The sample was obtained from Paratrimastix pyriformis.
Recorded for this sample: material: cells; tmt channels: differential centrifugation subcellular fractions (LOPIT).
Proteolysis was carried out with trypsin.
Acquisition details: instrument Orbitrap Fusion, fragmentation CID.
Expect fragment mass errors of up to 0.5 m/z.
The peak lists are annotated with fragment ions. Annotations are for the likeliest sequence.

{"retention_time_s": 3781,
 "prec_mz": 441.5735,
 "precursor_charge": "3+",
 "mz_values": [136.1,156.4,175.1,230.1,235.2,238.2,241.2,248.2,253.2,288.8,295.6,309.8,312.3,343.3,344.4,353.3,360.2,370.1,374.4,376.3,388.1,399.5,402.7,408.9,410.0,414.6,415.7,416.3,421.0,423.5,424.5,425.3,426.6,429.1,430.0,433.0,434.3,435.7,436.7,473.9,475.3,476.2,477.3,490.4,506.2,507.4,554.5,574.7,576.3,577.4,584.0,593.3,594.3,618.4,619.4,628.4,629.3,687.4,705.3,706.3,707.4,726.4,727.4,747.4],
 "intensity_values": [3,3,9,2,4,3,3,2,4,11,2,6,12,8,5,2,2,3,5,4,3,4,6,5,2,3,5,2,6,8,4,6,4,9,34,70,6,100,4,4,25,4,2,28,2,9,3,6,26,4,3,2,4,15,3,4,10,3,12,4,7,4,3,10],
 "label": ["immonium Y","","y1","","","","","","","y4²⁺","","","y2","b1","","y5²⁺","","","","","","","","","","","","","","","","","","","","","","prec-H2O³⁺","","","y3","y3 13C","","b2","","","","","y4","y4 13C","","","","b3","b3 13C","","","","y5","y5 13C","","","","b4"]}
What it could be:
1. [TMT6plex]-LFQETYHR (99%)
Calculated mass: 1321.6982 Da
Bonds covered: 7 of 7
Neutral mass: 1321.699 Da
Peptide ends: one end was not made by the enzyme
Residues whose order the peaks leave open: none